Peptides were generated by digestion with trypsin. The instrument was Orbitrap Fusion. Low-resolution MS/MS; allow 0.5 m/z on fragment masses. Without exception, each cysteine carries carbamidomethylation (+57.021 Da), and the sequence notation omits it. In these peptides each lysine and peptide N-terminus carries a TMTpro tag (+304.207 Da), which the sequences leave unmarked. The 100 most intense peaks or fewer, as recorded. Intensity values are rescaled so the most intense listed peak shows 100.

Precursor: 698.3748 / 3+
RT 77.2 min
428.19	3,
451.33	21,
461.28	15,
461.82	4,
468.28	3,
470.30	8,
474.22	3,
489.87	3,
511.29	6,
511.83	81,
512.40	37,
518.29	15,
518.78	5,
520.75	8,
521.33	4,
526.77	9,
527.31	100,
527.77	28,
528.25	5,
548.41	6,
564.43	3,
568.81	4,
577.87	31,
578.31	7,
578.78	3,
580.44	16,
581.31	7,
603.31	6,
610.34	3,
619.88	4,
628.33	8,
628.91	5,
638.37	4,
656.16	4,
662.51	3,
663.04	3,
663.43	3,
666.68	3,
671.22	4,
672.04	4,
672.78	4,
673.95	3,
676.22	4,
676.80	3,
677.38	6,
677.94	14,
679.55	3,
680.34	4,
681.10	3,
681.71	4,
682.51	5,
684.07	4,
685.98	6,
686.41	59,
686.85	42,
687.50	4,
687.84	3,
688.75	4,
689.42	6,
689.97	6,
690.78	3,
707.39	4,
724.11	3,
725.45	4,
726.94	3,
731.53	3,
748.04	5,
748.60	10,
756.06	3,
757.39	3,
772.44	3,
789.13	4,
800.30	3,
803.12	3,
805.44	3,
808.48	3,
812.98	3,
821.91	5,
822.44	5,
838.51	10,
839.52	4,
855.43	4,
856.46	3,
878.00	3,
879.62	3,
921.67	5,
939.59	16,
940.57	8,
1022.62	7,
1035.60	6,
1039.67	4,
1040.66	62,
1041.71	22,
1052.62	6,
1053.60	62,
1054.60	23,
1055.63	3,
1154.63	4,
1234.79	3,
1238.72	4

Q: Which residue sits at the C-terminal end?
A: The residue is lysine (K).

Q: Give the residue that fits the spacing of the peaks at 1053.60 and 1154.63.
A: It works out to 101.03, which fits threonine (T) (residue mass 101.05).

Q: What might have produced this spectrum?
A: YLGSLTTPTCDEK
Confidence: 99%

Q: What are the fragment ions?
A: 451.33 (y1) | 461.28 (b6-H2O^2) | 468.28 (b1) | 511.83 (b7-H2O^2) | 518.29 (y6-H2O^2) | 527.31 (y6^2) | 577.87 (y7^2) | 580.44 (y2) | 638.37 (b3) | 677.38 (y3-H2O) | 725.45 (b4) | 748.60 (b11-H2O^2 or y11-NH3^2) | 838.51 (b5) | 839.52 (b5 iso1) | 855.43 (y4) | 856.46 (y4 iso1) | 939.59 (b6) | 940.57 (b6 iso1) | 1040.66 (b7) | 1041.71 (b7 iso1) | 1053.60 (y6) | 1054.60 (y6 iso1) | 1154.63 (y7) | 1238.72 (b9)

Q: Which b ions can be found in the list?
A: b1, b3, b4, b5, b6, b7 and b9.